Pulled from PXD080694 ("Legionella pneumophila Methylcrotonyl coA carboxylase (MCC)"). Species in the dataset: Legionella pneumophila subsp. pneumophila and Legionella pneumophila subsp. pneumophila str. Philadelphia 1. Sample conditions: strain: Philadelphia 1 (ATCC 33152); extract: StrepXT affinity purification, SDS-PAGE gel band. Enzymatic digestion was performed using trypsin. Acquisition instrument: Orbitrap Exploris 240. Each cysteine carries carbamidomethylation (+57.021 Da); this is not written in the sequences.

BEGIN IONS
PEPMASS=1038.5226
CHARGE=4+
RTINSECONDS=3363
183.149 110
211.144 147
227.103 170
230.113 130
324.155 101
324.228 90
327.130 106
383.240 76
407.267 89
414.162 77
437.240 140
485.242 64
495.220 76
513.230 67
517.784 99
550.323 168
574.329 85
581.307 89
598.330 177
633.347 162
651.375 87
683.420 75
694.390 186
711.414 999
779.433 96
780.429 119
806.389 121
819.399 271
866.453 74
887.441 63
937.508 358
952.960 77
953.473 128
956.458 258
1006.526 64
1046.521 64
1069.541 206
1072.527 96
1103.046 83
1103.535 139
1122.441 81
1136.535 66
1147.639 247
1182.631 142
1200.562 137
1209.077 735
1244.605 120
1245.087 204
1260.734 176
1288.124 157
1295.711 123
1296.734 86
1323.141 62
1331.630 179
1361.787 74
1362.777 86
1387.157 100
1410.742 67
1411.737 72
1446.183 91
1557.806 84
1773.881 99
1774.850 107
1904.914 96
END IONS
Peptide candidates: {"KNNQLIPEPLLTQSSAPDNSVMSEFDIILHGESYHVK": 0.99}
Mods: none
Chemical formula: C183H288N48O60S
Theoretical neutral mass: 4150.0681 Da
Precursor mass error: -1.6 ppm
Intensity explained: 82%
Backbone bonds with an ion: 23 of 36
Measured neutral mass: 4150.061 Da
Order taken from the database: K1-Q4, P7-E8, P17-D18, N19-V21, S23-E24, G31-Y34, H35-K37
Assignments: internal IP-CO at 183.149, internal IP at 211.144, internal PE at 227.103, internal TQ at 230.113, internal PEP at 324.155, internal LIP at 324.228, internal PDN at 327.130, y3 at 383.240, internal PDNS at 414.162, internal IPEP at 437.240, b4 at 485.242, internal PDNSV at 513.230, b9++ at 517.784, internal PEPLL at 550.323, b10++ at 574.329, b5-NH3 at 581.307, b5 at 598.330, internal PEPLLT at 651.375, a6 at 683.420, b6-NH3 at 694.390, b6 at 711.414, b14-NH3++ at 780.429, y21+++ at 806.389, y7 at 819.399, y15++ at 887.441, b8 at 937.508, y16++ at 952.960, y8 at 956.458, y9 at 1069.541, y19++ at 1103.046, b10 at 1147.639, y10 at 1182.631, y21-NH3++ at 1200.562, y21++ at 1209.077, y22++ at 1244.605, b11 at 1260.734, y23++ at 1288.124, y11 at 1295.711, y24++ at 1331.630, b12 at 1361.787, y25-NH3++ at 1387.157, y12 at 1410.742, y12 13C at 1411.737, y26++ at 1446.183, y13 at 1557.806, y15 at 1773.881, y16 at 1904.914